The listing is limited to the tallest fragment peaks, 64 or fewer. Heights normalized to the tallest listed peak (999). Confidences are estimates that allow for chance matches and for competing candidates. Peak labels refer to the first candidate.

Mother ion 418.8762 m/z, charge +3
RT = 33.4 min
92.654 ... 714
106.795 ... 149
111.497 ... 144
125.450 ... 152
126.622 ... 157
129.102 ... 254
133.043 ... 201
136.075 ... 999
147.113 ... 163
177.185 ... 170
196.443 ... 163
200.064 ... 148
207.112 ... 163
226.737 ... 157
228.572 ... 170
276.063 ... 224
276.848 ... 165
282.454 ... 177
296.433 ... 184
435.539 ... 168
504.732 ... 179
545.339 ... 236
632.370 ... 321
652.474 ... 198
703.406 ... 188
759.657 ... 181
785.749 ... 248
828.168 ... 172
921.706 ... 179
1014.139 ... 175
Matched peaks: {"147.113": "y1 +K", "545.339": "y4 +ELR", "632.370": "y5 +S", "703.406": "y6 +A", "276.063": "b2 +C(cam)D", "129.102": "y1-H2O", "133.043": "a1", "136.075": "Imm-Y"}
First choice: C(cam)DLYASELRK (prob. 99%)
Calculated mass: 1253.6074 Da
Error: -0.5 ppm
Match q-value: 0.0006
Source protein: B30.2/SPRY domain-containing protein (A0A671Y9Y9)
Residues the ladder does not order: C1-D2, L3-Y4, E7-R9

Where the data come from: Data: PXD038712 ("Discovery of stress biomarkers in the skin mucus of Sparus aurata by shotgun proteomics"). This sample is of Sparus aurata origin. Sample details: material: skin mucus; treatment: hypoxia. Protease for the digest: trypsin. For these measurements the instrument was Q Exactive.